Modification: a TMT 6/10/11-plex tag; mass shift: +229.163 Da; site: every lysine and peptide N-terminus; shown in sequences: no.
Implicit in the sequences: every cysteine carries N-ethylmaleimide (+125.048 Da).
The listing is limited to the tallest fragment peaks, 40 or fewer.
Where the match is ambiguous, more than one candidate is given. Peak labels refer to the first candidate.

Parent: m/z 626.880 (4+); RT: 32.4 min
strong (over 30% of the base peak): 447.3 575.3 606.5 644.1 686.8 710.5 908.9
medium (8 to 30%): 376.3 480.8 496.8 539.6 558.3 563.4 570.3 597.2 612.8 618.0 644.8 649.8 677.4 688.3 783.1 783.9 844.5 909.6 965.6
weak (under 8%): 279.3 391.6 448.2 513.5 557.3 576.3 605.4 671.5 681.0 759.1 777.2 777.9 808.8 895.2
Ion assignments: y(1) at 376.3, y(2) at 447.3, y(3) at 575.3, y(4) at 688.3, b(6)^3+ at 496.8, b(7)^3+ at 539.6, b(8)^2+ at 844.5, b(8)^3+ at 563.4, b(9)^2+ at 908.9, b(9)^3+ at 606.5, b(10)^2+ at 965.6, b(10)^3+ at 644.1, b(11)^3+ at 686.8, b(12)^3+ at 710.5, y(3)-H2O at 557.3, y(3)-NH3 at 558.3, y(4)-NH3 at 671.5, y(2) isotope at 448.2, y(3) isotope at 576.3
Top candidate: VKKEWEEAELQAK, 99%
Modified residues: only the fixed ones; Elemental formula: C103[13C]16H194N22[15N]4O31; Theoretical neutral mass: 2503.4821 Da; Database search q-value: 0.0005; Stretches of unproven order: V1-E6

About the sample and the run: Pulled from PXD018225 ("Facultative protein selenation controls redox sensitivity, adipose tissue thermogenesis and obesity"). Source organism: Mus musculus. Peptides were generated by digestion with trypsin. Acquisition details: instrument LTQ Orbitrap Velos, fragmentation CID. Fragment m/z values are accurate only to about 0.5.